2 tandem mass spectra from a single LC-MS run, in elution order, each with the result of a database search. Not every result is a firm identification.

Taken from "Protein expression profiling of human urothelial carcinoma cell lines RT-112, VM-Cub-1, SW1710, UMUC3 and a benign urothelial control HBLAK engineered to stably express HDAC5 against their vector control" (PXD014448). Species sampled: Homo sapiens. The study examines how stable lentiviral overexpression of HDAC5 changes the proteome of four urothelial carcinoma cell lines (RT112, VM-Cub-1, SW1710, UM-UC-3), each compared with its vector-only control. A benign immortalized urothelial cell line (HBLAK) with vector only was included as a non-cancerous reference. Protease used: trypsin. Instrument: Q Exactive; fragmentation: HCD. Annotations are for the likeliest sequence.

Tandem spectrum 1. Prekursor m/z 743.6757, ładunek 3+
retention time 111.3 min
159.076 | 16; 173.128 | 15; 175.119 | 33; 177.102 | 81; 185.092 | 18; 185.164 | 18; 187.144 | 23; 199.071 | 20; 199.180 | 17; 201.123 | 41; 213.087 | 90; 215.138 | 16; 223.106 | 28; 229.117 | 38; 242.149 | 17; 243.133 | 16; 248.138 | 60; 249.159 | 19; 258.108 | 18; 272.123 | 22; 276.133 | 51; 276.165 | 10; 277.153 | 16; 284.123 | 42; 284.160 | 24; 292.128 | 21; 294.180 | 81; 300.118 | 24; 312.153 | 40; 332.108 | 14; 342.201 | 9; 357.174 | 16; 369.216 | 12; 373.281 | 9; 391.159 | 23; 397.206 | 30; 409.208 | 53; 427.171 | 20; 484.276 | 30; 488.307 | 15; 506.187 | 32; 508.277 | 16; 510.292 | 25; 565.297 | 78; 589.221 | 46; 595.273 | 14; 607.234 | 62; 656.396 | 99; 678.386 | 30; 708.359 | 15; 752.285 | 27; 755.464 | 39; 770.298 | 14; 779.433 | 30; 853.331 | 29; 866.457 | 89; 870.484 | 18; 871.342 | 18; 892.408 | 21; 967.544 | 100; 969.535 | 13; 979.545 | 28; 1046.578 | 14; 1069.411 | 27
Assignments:
m/z 294.18: y2
m/z 409.21: y3
m/z 508.28: y4
m/z 565.30: y5
m/z 678.39: y6
m/z 779.43: y7
m/z 866.46: y8
m/z 979.55: y9
m/z 276.13: b2
m/z 391.16: b3
m/z 506.19: b4
m/z 607.23: b5
m/z 770.30: b6
m/z 871.34: b7
m/z 277.15: y2-NH3
m/z 589.22: b5-H2O
m/z 752.29: b6-H2O
m/z 853.33: b7-H2O
m/z 1069.41: b9-H2O
m/z 177.10: a1
m/z 248.14: a2
m/z 173.13: internal IS-CO
m/z 187.14: internal TI-CO
m/z 201.12: internal IS
m/z 215.14: internal TI
m/z 272.12: internal GVD
m/z 332.11: internal DDT
Possible identities:
- [Carbamidomethyl]-FADDTYTESYISTIGVDFK (confidence 70%)
Measured neutral mass: 2228.005 Da

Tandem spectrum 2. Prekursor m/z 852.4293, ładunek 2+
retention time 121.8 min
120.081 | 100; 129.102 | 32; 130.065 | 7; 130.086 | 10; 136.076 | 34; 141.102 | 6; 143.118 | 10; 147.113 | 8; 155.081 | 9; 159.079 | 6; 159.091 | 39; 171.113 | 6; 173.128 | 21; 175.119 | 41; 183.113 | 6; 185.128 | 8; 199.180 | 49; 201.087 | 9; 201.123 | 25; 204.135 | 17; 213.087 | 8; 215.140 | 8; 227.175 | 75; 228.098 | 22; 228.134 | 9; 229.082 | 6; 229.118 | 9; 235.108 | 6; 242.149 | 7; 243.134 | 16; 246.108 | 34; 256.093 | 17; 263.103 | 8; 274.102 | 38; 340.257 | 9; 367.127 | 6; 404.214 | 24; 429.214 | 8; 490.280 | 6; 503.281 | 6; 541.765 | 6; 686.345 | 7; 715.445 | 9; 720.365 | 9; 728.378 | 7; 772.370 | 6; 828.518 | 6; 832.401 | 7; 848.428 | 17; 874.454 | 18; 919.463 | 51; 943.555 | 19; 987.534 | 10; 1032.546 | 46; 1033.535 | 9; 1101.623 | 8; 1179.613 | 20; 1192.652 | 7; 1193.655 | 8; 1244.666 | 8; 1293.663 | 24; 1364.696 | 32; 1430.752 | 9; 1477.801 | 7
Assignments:
m/z 147.11: y1
m/z 204.14: y2
m/z 404.21: y4
m/z 503.28: y5
m/z 874.45: y8
m/z 987.53: y9
m/z 1244.67: y12
m/z 1430.75: y13
m/z 274.10: b2
m/z 129.10: y1-H2O
m/z 130.09: y1-NH3
m/z 728.38: y7-NH3
m/z 429.21: y8-NH3++
m/z 256.09: b2-H2O
m/z 246.11: a2
m/z 159.09: imm W
Possible identities:
- [Carbamidomethyl]-SEWGSLLEELVAEGK (confidence 70%)
Measured neutral mass: 1702.844 Da